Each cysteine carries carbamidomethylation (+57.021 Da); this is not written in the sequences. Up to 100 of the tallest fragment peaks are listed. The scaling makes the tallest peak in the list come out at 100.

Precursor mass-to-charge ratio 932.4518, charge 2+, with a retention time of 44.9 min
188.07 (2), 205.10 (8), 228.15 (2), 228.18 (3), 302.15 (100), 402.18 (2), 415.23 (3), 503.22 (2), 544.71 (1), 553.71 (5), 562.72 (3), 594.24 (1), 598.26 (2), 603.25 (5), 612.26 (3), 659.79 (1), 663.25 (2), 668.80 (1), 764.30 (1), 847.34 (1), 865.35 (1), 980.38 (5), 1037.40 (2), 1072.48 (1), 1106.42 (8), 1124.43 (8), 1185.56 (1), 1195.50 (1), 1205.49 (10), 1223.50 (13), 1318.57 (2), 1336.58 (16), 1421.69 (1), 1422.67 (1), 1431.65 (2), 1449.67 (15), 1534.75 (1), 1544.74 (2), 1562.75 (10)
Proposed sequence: TYHTCTTDGSVLLIPW
Match probability: 0.99
Mods: only the fixed ones | Monoisotopic mass: 1862.8873 Da | Intensity explained: 94% | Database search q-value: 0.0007 | From protein: Fibronectin type-II domain-containing protein (LOC100070087, A0A3Q2HNU3) | Location: 99-114
Labelled peaks: y1 205.10, y2 302.15, b3 402.18, y3 415.23, b4 503.22, b10-18^2 553.71, b10^2 562.72, b11-18^2 603.25, b11^2 612.26, b12-18^2 659.79, b5 663.25, b12^2 668.80, b6 764.30, b7-18 847.34, b7 865.35, b8 980.38, b9 1037.40, b10-18 1106.42, b10 1124.43, a11 1195.50, b11-18 1205.49, b11 1223.50, b12-18 1318.57, b12 1336.58, b13-18 1431.65, b13 1449.67, a14 1534.75, b14-18 1544.74, b14 1562.75

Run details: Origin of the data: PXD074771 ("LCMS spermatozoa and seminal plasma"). The material is from Equus caballus. Sample conditions: material: seminal plasma. Proteolysis: trypsin. For these measurements the instrument was Q Exactive HF and fragmentation was done by HCD.